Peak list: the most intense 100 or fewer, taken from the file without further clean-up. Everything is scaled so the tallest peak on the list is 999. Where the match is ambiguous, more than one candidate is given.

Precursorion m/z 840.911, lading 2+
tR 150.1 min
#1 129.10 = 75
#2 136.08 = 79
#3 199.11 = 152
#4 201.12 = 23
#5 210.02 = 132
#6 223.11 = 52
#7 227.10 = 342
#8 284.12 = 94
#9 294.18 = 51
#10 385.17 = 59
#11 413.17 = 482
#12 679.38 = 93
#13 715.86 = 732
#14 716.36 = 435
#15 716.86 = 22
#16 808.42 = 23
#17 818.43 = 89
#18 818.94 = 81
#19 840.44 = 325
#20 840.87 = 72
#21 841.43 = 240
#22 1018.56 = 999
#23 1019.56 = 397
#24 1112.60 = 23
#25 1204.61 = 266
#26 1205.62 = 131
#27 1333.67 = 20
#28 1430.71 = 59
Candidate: YSPEGEPLETGGGIFK
Confidence: fairly high, 90%
PTMs: none | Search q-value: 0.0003 | Source protein: N-acetylmuramate alpha-1-phosphate uridylyltransferase (murU, Q88QT2) | Location: 76-91 | Taxon: Pseudomonas putida | Precursor neutral mass: 1679.807 Da | Order taken from the database: Y1-S2, G5-E6, P7-L8, T10-I14, F15-K16
Fragment assignments: [(129.10, "y1-H2O+"), (136.08, "Y immonium"), (199.11, "int(PE-CO)"), (223.11, "a2+"), (227.10, "int(PE)"), (284.12, "int(PEG)"), (294.18, "y2+"), (413.17, "int(PEGE)"), (679.38, "y7+"), (715.86, "y14++"), (716.36, "y14++ isotope"), (716.86, "y14++ 2nd isotope"), (808.42, "y8+"), (1018.56, "y10+"), (1019.56, "y10+ isotope"), (1204.61, "y12+"), (1205.62, "y12+ isotope"), (1333.67, "y13+"), (1430.71, "y14+")]

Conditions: The sample is from Pseudomonas putida KT2440. The sample: strain: PaW85 (KT2440 isogenic); material: whole cells; genotype: rluA deletion; medium: M9 glucose + casamino acids; time: mid-log phase. The proteins were cleaved with trypsin. The mass spectrometer used for acquisition was LTQ Orbitrap XL.